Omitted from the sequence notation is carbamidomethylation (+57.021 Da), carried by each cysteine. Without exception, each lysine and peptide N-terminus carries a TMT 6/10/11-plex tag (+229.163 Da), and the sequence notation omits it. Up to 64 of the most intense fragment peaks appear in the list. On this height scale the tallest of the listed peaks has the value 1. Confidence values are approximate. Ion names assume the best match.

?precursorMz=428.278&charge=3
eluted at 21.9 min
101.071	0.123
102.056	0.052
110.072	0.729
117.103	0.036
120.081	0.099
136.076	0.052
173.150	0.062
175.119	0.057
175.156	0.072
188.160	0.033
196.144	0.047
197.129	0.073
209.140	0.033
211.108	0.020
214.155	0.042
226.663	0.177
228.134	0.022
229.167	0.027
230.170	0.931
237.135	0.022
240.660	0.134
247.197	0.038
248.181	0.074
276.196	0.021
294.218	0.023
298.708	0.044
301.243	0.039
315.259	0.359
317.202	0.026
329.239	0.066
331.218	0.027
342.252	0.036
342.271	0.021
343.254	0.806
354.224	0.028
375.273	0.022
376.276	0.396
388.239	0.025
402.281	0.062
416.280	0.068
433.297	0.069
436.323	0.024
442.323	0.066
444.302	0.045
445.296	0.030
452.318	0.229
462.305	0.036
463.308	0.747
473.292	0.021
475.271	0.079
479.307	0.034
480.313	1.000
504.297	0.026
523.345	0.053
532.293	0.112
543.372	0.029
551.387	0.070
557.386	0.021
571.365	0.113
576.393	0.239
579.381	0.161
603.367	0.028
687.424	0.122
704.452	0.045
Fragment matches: 101.071 [imm. Q]; 110.072 [imm. H]; 209.140 [int. HV-CO]; 228.134 [int. VQ]; 230.170 [cleaved tag]; 237.135 [int. HV]; 240.660 [b2++]; 315.259 [a1]; 343.254 [b1]; 354.224 [b4++]; 376.276 [y1]; 445.296 [y2-H2O]; 452.318 [a2]; 462.305 [b2-H2O]; 463.308 [y2]; 480.313 [b2]; 551.387 [a3]; 576.393 [y3]; 579.381 [b3]; 687.424 [y4-NH3]; 704.452 [y4]
Match: IHVQISK
How sure: secure, 98%
Modifications: only the fixed ones
Calculated monoisotopic mass: 1281.8175 Da
Backbone bonds with an ion: 6 of 6
Protein match: RNA-binding motif protein 4.3 (rbm4.3, Q6NXC1)
Observed mass: 1281.812 Da
Stretches of unproven order: none

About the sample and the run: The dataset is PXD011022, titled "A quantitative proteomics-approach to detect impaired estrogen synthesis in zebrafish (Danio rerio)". Source species: Danio rerio. Recorded for this sample: material: testis; time: 21 days exposure. Proteolytic enzyme: trypsin. Measured on Q Exactive.